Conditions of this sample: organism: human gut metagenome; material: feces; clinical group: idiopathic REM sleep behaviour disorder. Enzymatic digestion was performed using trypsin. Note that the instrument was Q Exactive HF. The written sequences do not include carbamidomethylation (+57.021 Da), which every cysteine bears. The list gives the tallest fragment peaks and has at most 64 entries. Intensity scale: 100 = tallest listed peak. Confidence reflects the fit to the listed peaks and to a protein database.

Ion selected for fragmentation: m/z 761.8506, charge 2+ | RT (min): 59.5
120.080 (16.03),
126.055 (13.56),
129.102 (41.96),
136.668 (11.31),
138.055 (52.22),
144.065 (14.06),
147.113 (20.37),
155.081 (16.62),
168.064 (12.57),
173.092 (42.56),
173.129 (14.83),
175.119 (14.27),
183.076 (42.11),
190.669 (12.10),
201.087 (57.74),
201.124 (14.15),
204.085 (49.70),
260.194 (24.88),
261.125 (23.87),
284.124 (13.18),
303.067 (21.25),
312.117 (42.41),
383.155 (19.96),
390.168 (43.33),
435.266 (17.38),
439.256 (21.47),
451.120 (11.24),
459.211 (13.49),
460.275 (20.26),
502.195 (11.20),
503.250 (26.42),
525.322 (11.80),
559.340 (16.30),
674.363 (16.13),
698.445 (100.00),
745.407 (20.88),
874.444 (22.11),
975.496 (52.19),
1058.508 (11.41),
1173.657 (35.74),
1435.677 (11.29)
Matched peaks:
201.09 → b2
975.50 → y9
173.09 → a2
312.12 → b3-H2O
183.08 → b2-H2O
129.10 → y1-H2O
260.19 → y2
874.44 → y8
745.41 → y7
147.11 → y1
460.28 → y4
383.16 → b4-H2O
559.34 → y5
674.36 → y6
Candidate: EAEAM(+15.99)TEADVAELK
Posterior probability: 99%
Molecular formula: C62H103N15O27S; Precursor mass error: -0.1 ppm; Bonds covered: 9 of 13; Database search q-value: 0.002; Precursor neutral mass: 1521.687 Da; Residues whose order the peaks leave open: E1-A2, E3-M5, A11-E12